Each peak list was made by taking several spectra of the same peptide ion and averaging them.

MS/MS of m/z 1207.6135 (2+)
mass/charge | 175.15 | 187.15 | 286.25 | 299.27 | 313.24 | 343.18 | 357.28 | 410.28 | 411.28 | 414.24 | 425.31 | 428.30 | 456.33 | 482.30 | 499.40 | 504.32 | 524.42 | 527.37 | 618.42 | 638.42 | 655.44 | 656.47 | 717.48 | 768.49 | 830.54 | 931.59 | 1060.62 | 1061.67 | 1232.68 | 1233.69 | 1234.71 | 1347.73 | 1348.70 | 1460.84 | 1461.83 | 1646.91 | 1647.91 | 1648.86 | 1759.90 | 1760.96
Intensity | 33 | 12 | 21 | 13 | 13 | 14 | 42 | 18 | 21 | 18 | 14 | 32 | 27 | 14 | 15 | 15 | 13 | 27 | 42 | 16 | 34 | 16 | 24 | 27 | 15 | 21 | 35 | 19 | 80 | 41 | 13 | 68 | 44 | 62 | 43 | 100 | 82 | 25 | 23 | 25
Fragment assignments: 175.15 y1, 504.32 y4, 618.42 y5, 717.48 y6, 830.54 y7, 931.59 y8, 1060.62 y9, 1232.68 y11, 1347.73 y12, 1460.84 y13, 1646.91 y14, 1759.90 y15, 357.28 b4, 456.33 b5, 527.37 b6, 655.44 b7, 768.49 b8, 638.42 b7-NH3, 428.30 a5, 499.40 a6, 656.47 b7 isotope, 1061.67 y9 isotope, 1233.69 y11 isotope, 1348.70 y12 isotope, 1461.83 y13 isotope, 1647.91 y14 isotope, 1760.96 y15 isotope
Peptide candidates:
1) AGLDVAQIWLDGDETLVNTIDR	0.99
Elemental formula: C105H168N28O37
Bonds covered: 15 of 21
Order not shown by the fragments: A1-D4, G12-D13, T19-D21

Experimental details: This one is from Zea mays. Fragmentation used: HCD. Fragment masses are of low resolution, good to about 0.5 m/z.